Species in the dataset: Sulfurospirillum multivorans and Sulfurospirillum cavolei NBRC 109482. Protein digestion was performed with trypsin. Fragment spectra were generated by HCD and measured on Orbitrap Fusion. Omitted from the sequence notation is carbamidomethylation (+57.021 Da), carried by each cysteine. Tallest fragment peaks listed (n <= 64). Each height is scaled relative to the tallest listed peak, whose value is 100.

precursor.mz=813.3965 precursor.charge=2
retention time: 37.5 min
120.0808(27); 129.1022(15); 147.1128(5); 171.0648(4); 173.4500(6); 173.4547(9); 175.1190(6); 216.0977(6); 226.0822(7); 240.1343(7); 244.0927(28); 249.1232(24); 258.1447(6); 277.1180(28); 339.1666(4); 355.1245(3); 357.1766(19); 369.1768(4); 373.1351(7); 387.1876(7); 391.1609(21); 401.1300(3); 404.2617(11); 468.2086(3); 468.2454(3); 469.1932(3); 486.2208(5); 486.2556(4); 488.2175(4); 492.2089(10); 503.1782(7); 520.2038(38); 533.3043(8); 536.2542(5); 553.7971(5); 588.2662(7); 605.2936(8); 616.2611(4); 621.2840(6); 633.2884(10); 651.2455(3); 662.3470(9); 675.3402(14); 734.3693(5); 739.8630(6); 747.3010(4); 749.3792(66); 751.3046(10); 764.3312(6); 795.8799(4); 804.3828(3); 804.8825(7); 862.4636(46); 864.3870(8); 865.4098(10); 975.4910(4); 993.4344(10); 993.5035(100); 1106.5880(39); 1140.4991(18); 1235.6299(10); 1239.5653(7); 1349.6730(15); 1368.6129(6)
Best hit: FENEIMISEETRK
P(correct): 0.99
Other candidates: none in contention
Modifications: none
Theoretical neutral mass: 1624.7767 Da
Precursor mass error: +1.1 ppm
Explained intensity: 79%
Bond coverage: 11 of 12
Taxon: Sulfurospirillum multivorans
Annotation: F immonium at 120.0808, y1-H2O at 129.1022, y1 at 147.1128, EN-CO internal at 216.0977, EN-H2O internal at 226.0822, EN internal at 244.0927, a2 at 249.1232, b2 at 277.1180, NEI-H2O internal at 339.1666, ENE-H2O internal at 355.1245, NEI internal at 357.1766, ENE internal at 373.1351, b3 at 391.1609, y3 at 404.2617, ENEI internal at 486.2208, NEIM internal at 488.2175, a4 at 492.2089, b4-NH3 at 503.1782, b4 at 520.2038, y4 at 533.3043, y9++ at 553.7971, a5 at 605.2936, b5-NH3 at 616.2611, b5 at 633.2884, y5 at 662.3470, y11++ at 675.3402, y12++ at 739.8630, b6-NH3 at 747.3010, y6 at 749.3792, b6 at 764.3312, p-H2O++ at 804.3828, p-NH3++ at 804.8825, y7 at 862.4636, y8-H2O at 975.4910, y8 at 993.5035, y9 at 1106.5880, y10 at 1235.6299, y11 at 1349.6730